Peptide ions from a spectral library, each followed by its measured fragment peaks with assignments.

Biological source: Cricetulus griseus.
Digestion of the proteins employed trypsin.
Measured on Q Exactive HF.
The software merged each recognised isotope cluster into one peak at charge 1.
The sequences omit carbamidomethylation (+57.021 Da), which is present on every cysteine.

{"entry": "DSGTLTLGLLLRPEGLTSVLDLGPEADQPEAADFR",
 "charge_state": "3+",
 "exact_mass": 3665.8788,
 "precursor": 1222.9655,
 "mz_array": [155.081, 175.118, 201.123, 227.101, 227.173, 298.140, 298.211, 322.186, 343.129, 408.316, 437.211, 470.185, 508.254, 528.238, 541.228, 560.301, 579.286, 583.283, 670.331, 709.351, 727.366, 779.469, 787.433, 805.383, 840.435, 858.448, 912.471, 915.427, 916.412, 933.445, 934.436, 953.530, 1000.503, 1002.509, 1048.465, 1069.545, 1119.500, 1181.655, 1218.696, 1240.730, 1242.704, 1294.720, 1319.703, 1345.590, 1348.649, 1402.620, 1405.218, 1464.814, 1475.743, 1491.250, 1515.710, 1516.689, 1598.802, 1630.731, 1631.708, 1632.764, 1678.944, 1744.821, 1924.056, 2153.129, 2266.196, 2583.242],
 "intensity_array": [50, 51, 44, 132, 47, 94, 65, 833, 39, 47, 93, 70, 94, 49, 55, 79, 102, 48, 58, 52, 77, 56, 103, 900, 60, 54, 150, 58, 144, 313, 167, 61, 88, 48, 368, 84, 158, 88, 101, 647, 70, 64, 54, 993, 105, 1000, 59, 136, 60, 77, 98, 101, 60, 125, 75, 66, 62, 74, 88, 92, 70, 173],
 "label": ["internal-GP", "y1", "", "internal-PE", "internal-LL", "internal-PEA", "", "y2", "b4-H2O", "", "y3", "internal-DQPE", "y4", "", "", "", "y5", "", "b7-H2O", "", "b8-H2O", "", "", "y7", "b9-H2O", "b9", "", "y8-H2O", "y8-NH3", "y8", "", "b10-H2O", "", "", "y9", "", "y10", "", "", "b12", "", "", "", "y12", "", "y13", "y26^2+", "", "", "", "y14", "", "", "y15", "", "", "", "", "b19", "", "", "y24"]}
Chance of being right: 99%

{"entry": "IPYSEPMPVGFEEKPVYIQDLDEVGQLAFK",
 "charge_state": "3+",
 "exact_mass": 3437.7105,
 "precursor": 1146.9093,
 "mz_array": [147.113, 169.134, 183.149, 197.128, 211.144, 213.087, 233.128, 261.123, 294.179, 298.173, 326.171, 330.142, 348.154, 360.192, 365.219, 374.206, 409.208, 429.162, 459.186, 477.198, 478.304, 530.262, 562.287, 572.267, 590.282, 629.303, 653.388, 659.303, 663.383, 705.293, 758.360, 762.451, 787.399, 818.377, 887.392, 891.491, 901.417, 961.462, 983.517, 1006.520, 1015.496, 1071.521, 1119.606, 1234.627, 1259.661, 1286.621, 1345.676, 1362.684, 1397.664, 1415.665, 1425.261, 1475.763, 1476.745, 1528.752, 1638.848, 1641.859, 1730.835, 1742.885, 1834.965, 1836.926, 2425.206, 2621.347, 2849.419, 3228.553],
 "intensity_array": [97, 154, 150, 149, 165, 146, 260, 219, 142, 99, 153, 197, 126, 161, 156, 98, 145, 94, 278, 312, 141, 123, 87, 261, 292, 115, 103, 197, 369, 92, 95, 184, 397, 196, 87, 286, 86, 86, 98, 242, 338, 86, 252, 250, 89, 1000, 179, 111, 94, 450, 158, 134, 111, 282, 260, 94, 97, 105, 391, 133, 141, 427, 401, 104],
 "label": ["y1", "internal-PV-CO", "a2", "internal-PV", "b2", "", "internal-PY-CO", "internal-PY", "y2", "", "", "", "internal-PYS", "internal-PVY", "y3", "b3", "", "", "", "internal-PYSE", "y4", "internal-PVGFE", "a5", "b5-H2O", "b5", "", "", "internal-PVGFEE", "y6", "internal-PYSEPM", "", "y7", "", "b7", "", "y8", "", "", "", "y9", "", "b10", "y10", "y11", "", "", "y12-NH3", "y12", "", "", "", "y13", "", "b27-H2O^2+", "y14", "", "", "", "y16", "", "y21", "y23", "y25", "y28"]}
Chance of being right: 99%